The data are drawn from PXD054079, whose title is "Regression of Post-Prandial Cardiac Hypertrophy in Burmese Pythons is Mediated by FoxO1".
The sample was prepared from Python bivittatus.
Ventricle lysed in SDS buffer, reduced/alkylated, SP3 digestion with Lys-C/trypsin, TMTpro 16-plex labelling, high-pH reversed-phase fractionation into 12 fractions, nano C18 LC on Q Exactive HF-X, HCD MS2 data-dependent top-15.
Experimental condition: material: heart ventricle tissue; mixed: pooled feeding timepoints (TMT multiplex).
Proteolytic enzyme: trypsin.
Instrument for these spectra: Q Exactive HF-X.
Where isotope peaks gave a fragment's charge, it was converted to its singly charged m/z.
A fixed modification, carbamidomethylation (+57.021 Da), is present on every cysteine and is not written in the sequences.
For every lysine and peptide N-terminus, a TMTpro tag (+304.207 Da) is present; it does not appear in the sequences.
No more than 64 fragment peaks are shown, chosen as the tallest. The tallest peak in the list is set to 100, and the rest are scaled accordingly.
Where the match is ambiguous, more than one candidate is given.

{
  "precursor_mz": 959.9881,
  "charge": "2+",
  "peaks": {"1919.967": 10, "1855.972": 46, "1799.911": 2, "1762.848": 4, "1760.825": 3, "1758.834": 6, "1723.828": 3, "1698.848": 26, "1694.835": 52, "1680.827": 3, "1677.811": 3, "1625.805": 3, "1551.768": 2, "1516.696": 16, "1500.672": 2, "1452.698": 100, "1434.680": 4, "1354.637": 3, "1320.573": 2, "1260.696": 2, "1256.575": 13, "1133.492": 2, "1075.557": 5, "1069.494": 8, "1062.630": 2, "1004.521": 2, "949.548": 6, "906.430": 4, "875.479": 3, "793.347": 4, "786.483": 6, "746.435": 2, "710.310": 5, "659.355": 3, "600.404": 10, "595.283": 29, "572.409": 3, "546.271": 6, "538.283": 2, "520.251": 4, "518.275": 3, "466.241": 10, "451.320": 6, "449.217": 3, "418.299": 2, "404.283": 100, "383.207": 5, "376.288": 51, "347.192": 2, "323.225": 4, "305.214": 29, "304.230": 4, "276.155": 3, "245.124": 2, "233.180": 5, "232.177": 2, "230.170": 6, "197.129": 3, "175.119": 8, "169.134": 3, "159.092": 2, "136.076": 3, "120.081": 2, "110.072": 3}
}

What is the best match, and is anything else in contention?
VPVWYIM[+15.9949]DEFGSR
Confidence in the match: 0.99
Alternative assignments: -

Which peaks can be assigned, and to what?
- 175.119: y1
- 466.241: y4
- 595.283: y5
- 710.310: y6
- 1133.492: y9
- 404.283: b1
- 600.404: b3
- 786.483: b4
- 949.548: b5
- 1062.630: b6
- 245.124: y2-NH3
- 449.217: y4-NH3
- 793.347: y7-CH4SO
- 906.430: y8-CH4SO
- 1069.494: y9-CH4SO
- 1354.637: y11-CH4SO
- 1260.696: b8-CH4SO
- 376.288: a1
- 572.409: a3
- 383.207: internal-PVW
- 546.271: internal-PVWY
- 659.355: internal-PVWYI
- 120.081: immonium F
- 136.076: immonium Y
- 159.092: immonium W
- 305.214: tag ion

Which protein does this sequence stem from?
Tubulin--tyrosine ligase-like protein 12 (TTLL12, A0A9F2QVR5), residues 223 to 235.

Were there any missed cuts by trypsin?
There are none.

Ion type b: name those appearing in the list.
b1, b3, b4, b5 and b6.